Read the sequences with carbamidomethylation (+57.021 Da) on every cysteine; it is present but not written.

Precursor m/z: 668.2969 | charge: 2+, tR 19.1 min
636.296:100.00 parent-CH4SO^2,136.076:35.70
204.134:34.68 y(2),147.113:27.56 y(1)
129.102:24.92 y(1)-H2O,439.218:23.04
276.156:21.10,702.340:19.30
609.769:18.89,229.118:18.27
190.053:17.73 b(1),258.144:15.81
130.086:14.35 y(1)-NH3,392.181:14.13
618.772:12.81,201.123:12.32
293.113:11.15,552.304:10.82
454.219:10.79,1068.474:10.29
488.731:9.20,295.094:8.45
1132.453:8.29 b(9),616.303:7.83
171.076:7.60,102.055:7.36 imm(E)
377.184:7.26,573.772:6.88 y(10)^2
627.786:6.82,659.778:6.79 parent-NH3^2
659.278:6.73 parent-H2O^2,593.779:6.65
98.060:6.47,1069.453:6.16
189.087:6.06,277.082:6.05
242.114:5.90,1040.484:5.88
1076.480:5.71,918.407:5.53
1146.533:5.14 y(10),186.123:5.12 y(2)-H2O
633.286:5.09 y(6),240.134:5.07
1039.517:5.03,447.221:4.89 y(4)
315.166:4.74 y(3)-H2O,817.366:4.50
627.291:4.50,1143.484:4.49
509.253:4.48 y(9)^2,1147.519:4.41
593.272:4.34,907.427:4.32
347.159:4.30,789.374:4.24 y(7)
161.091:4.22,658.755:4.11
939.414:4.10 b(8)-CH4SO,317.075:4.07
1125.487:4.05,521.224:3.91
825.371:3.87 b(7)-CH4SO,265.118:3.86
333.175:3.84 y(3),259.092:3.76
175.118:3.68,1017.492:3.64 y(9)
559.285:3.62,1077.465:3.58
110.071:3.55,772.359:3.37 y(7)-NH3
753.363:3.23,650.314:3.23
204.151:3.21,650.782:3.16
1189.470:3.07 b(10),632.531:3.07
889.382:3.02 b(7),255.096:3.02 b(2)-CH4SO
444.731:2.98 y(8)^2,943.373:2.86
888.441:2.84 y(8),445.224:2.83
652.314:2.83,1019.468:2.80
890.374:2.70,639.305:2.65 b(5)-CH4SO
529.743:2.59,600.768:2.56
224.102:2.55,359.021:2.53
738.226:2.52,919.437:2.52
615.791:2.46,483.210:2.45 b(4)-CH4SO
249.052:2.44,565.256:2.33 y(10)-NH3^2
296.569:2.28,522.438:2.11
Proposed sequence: (ac)-M(ox)EEVRGENEGK (0.99)
Modifications: acetylation on the N-terminus and oxidation on M1
Theoretical neutral mass: 1334.5772 Da
Error: +1.5 ppm
Explained intensity: 41%
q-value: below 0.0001
Order not fixed by the main ion series: G6-E7

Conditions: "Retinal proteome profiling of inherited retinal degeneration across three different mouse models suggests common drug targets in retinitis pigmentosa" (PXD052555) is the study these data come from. Source species: Mus musculus. Conditions of this sample: material: retina; genotype: Pde6b rd10 homozygous; health: retinitis pigmentosa model; time: postnatal day 38; setting: dark rearing to postnatal day 28, then cyclic light rearing for 9 days; sex: male. The digest was prepared with trypsin. Acquired on Q Exactive with HCD.